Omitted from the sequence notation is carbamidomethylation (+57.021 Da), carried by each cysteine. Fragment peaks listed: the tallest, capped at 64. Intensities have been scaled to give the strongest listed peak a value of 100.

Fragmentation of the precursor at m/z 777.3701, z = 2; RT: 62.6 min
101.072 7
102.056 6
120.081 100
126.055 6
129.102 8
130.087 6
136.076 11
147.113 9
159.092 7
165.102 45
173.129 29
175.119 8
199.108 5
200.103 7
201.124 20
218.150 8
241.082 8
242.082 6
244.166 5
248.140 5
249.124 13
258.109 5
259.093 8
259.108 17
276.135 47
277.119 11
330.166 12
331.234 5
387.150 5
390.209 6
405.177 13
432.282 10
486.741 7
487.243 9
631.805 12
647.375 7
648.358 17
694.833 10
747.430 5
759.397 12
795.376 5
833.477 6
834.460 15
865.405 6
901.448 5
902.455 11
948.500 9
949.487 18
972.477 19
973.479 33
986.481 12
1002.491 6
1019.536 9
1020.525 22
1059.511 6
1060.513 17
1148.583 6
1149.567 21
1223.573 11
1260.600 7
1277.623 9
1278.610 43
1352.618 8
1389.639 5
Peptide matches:
- FQEEADSVSQ(deam)TLAK (confident, 99%)
Calculated mass: 1552.7257 Da; Explained intensity: 53%; Bond coverage: 11 of 13; Taxon: Homo sapiens; Order not fixed by the main ion series: F1-Q2, S9-Q10
Fragment assignments:
Q immonium	101.072
E immonium	102.056
F immonium	120.081
y1-H2O	129.102
y1-NH3	130.087
y1	147.113
y2-NH3	201.124
y2	218.150
int(EE-H2O)	241.082
a2	248.140
int(QE)	258.109
int(EE)	259.093
b2-NH3	259.108
b2	276.135
y3	331.234
int(QEE)	387.150
b3	405.177
y4	432.282
y6	648.358
y13-H2O²⁺	694.833
y7	747.430
y8	834.460
y9	949.487
y10	1020.525
y11	1149.567
y12-H2O	1260.600
y12	1278.610

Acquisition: Sample from Homo sapiens. Conditions of this sample: material: saliva; clinical group: healthy; fraction: 8. The peptides result from digestion with trypsin. Frag. method: HCD.